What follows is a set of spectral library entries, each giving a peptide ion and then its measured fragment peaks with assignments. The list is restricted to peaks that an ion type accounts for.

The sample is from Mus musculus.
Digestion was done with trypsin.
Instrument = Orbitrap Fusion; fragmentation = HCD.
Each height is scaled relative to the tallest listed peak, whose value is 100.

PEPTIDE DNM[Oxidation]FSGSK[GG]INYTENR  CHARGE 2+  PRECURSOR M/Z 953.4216
175.1180 [19] "y1+"
230.0776 [55] "b2+"
289.1607 [32] "y2+"
377.1115 [70] "b3+"
418.2022 [11] "y3+"
519.2578 [45] "y4+"
682.3179 [35] "y5+"
779.3258 [13] "y6-NH3+"
796.3605 [100] "y6+"
857.3632 [15] "b14-H2O++"
909.4407 [69] "y7+"
1110.5029 [11] "b9+"
1151.5796 [26] "y8+"
1238.6047 [31] "y9+"
1295.6283 [99] "y10+"
1382.6603 [94] "y11+"
1529.7410 [26] "y12+"
1530.7394 [26] "y12+ 13C"
Match confidence: secure